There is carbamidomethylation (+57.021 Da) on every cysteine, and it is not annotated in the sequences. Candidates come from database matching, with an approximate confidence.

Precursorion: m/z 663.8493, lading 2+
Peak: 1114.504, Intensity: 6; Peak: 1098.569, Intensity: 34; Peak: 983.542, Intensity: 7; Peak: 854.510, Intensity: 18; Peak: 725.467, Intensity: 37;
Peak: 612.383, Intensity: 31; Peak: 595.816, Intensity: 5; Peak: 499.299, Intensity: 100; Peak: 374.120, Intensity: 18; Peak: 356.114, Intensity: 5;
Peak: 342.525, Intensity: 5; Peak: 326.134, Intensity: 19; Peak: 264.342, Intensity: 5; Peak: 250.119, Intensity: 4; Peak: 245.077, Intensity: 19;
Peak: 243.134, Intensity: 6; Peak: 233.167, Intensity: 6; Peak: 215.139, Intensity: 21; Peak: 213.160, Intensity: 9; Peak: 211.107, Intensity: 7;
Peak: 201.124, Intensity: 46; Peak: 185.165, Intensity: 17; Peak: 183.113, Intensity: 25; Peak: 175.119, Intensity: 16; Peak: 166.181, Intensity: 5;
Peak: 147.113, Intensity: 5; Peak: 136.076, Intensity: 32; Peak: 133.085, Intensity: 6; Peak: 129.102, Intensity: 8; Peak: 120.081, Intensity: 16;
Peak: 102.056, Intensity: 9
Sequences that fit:
- EVDEELLPNLR	99%
PTMs: none | Molecular formula: C57H95N15O21 | Theoretical neutral mass: 1325.6827 Da | Error: +1.0 ppm | Matched intensity: 69% | Backbone bonds with an ion: 6 of 10 | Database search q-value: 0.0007 | Protein's organism: Verticillium dahliae | Precursor neutral mass: 1325.684 Da | Order not shown by the fragments: E1-V2, D3-E4, P8-L10
Marked peaks:
499.299: y4
201.124: a2
725.467: y6
1098.569: y9
612.383: y5
215.139: int EL-28
326.134: b3-18
245.077: int DE
374.120: int DEE
854.510: y7
175.119: y1
102.056: a1
211.107: b2-18
243.134: int EL

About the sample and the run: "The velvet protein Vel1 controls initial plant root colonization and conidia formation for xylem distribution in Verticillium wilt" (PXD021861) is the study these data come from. The specimen is from Verticillium dahliae JR2. The sample: strain: JR2; material: mycelium; medium: potato dextrose medium; time: 72 h growth; extract: GFP-Trap affinity pull-down. The proteins underwent trypsin digestion. The data come from Q Exactive HF. Charge deconvolution was applied to those fragments whose charge was readable.